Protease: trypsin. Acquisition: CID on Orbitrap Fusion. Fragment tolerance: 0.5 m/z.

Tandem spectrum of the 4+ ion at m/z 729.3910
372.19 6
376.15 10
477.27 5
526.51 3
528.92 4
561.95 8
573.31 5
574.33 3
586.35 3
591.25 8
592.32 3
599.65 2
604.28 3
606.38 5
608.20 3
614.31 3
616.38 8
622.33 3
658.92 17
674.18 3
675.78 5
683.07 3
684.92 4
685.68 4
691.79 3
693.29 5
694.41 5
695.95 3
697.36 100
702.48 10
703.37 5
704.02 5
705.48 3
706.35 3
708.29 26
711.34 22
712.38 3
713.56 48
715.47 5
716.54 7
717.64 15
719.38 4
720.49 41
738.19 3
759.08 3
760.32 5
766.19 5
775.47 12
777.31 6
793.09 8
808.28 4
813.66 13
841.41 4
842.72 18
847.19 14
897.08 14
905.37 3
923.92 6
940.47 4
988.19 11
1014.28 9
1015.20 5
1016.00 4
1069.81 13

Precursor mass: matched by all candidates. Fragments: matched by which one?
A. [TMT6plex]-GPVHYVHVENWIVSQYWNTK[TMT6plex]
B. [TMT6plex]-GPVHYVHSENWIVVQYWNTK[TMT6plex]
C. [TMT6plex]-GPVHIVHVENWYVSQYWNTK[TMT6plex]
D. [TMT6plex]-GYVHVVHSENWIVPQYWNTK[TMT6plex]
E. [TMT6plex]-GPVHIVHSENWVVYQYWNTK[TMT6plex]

(E)

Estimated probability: 99%
Fragment matches:
mz,ion
376.15,y1
477.27,y2
561.95,b13^3+
573.31,y3-H2O
591.25,y3
592.32,y3 M+1
713.56,b16^3+
775.47,b17^3+
777.31,y4
813.66,b18^3+
842.72,b13^2+
847.19,b19^3+
923.92,b14^2+
940.47,y5
988.19,b15^2+
1069.81,b16^2+